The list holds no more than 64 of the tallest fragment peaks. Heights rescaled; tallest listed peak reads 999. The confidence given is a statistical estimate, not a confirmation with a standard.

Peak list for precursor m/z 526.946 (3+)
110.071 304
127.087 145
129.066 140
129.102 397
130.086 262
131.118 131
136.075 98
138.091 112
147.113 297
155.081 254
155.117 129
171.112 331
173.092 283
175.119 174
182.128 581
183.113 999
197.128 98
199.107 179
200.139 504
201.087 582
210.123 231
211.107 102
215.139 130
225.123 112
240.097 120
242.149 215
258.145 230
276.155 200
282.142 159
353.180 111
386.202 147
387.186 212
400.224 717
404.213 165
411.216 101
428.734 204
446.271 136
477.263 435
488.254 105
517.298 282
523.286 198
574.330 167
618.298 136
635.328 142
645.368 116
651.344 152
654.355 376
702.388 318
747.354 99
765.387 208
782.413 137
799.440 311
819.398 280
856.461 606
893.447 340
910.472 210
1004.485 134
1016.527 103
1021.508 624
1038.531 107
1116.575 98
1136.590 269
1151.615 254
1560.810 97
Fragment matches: 147.11 (y1+) | 276.16 (y2+) | 404.21 (y3+) | 517.30 (y4+) | 654.36 (y5+) | 782.41 (y6+) | 910.47 (y7+) | 1038.53 (y8+) | 1151.62 (y9+) | 129.10 (y1-H2O+) | 130.09 (y1-NH3+) | 258.15 (y2-H2O+) | 386.20 (y3-H2O+) | 387.19 (y3-NH3+) | 765.39 (y6-NH3+) | 893.45 (y7-NH3+) | 1021.51 (y8-NH3+) | 210.12 (b2-H2O+) | 211.11 (b2-NH3+) | 282.14 (b3-NH3+) | 523.29 (b5-H2O+) | 651.34 (b6-H2O+) | 200.14 (a2+) | 110.07 (immonium H)
Ranking:
1. QVAELQQQHLQEK (confidence 99%)
Modified residues: none | Chemical formula: C67H111N21O23 | Backbone bonds with an ion: 9 of 12

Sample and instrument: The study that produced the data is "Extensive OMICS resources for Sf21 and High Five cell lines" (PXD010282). Species in the dataset: Spodoptera frugiperda and Trichoplusia ni. Experimental condition: strain: Sf21; material: cells; extract: tryptic peptides, high pH reversed-phase prefractionated; method: MaxQuant Andromeda peak list, HCD FTMS. The digesting enzyme was trypsin. Fragment m/z values are singly charged equivalents where a charge could be assigned, and as recorded otherwise.